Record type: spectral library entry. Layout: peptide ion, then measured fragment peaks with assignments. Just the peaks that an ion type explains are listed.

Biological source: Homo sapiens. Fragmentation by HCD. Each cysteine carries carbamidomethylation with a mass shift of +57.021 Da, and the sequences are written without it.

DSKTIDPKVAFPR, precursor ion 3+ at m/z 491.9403
```
- 112.086[1.1] <imm. R-NH3>
- 120.081[10.1] <imm. F>
- 143.117[1.8] <internal VA-CO>
- 157.108[6.8] <y1-H2O>
- 166.086[4.0] <b3²⁺>
- 171.113[1.6] <internal VA>
- 175.071[5.6] <a2>
- 175.118[1.8] <y1>
- 187.144[4.9] <internal TI-CO>
- 203.066[2.3] <b2>
- 215.138[2.6] <internal TI>
- 216.134[6.6] <internal SK>
- 226.155[36.1] <internal PK>
- 255.145[7.5] <y2-NH3>
- 272.172[4.2] <y2>
- 313.150[6.0] <b3-H2O>
- 325.223[10.6] <internal PKV>
- 330.166[3.5] <internal TID>
- 331.160[7.9] <b3>
- 341.183[1.5] <internal DPK>
- 350.711[3.6] <y6-NH3²⁺>
- 359.223[17.7] <y6²⁺>
- 399.238[2.1] <y7-NH3²⁺>
- 407.749[77.4] <y7²⁺>
- 414.197[8.9] <b4-H2O>
- 419.239[10.5] <y3>
- 432.208[11.3] <b4>
- 458.260[7.6] <internal KTID>
- 486.267[1.6] <precursor-NH3³⁺>
- 490.277[54.1] <y4>
- 527.285[7.8] <b5-H2O>
- 545.292[11.9] <b5>
- 572.330[8.3] <y10²⁺>
- 589.345[100.0] <y5>
- 636.375[3.0] <y11²⁺>
- 642.308[9.0] <b6-H2O>
- 660.319[39.9] <b6>
- 717.439[26.3] <y6>
- 814.490[5.6] <y7>
- 929.511[2.2] <y8>
```
Est. probability: 99%